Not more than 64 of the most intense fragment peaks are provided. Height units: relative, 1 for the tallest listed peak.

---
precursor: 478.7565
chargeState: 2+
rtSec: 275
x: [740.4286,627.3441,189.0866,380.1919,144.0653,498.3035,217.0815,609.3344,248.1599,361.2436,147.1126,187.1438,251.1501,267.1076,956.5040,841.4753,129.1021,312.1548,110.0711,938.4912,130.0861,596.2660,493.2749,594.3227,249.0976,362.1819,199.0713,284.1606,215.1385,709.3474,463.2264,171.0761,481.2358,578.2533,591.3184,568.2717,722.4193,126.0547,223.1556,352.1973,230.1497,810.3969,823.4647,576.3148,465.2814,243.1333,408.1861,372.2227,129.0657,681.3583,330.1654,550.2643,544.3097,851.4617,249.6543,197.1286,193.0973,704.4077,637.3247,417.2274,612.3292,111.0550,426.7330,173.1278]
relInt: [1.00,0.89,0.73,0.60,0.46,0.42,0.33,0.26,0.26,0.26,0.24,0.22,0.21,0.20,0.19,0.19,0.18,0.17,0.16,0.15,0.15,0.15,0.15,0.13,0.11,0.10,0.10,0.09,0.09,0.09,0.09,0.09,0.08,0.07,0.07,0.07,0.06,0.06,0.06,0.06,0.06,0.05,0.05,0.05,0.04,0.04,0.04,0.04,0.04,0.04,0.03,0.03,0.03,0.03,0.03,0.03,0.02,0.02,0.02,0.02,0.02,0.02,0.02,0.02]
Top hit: DTIEHLTK, 0.99
Mods: none
Calculated mass: 955.4975 Da
Matched intensity: 84%
Bonds covered: 7 of 7
Measured neutral mass: 955.498 Da
Residues whose order the peaks leave open: none
Peak identities: 110.07 -> imm H; 129.10 -> y1-H2O; 130.09 -> y1-NH3; 147.11 -> y1; 187.14 -> int TI-CO; 189.09 -> a2; 197.13 -> int TI-H2O; 199.07 -> b2-H2O; 215.14 -> int TI; 217.08 -> b2; 223.16 -> int HL-CO; 230.15 -> y2-H2O; 243.13 -> int IE; 248.16 -> y2; 249.10 -> int EH-H2O; 249.65 -> y4++; 251.15 -> int HL; 267.11 -> int EH; 312.15 -> b3-H2O; 330.17 -> b3; 352.20 -> int HLT; 361.24 -> y3; 362.18 -> int IEH-H2O; 380.19 -> int IEH; 481.24 -> int TIEH; 493.27 -> int IEHL; 498.30 -> y4; 568.27 -> a5; 578.25 -> b5-H2O; 596.27 -> b5; 609.33 -> y5-H2O; 627.34 -> y5; 681.36 -> a6; 709.35 -> b6; 722.42 -> y6-H2O; 740.43 -> y6; 810.40 -> b7; 823.46 -> y7-H2O; 841.48 -> y7; 956.50 -> precursor

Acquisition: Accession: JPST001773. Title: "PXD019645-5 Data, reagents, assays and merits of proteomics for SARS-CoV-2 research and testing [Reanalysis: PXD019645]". Proteins were cut into peptides with trypsin. Spectrometer: Orbitrap Fusion Lumos.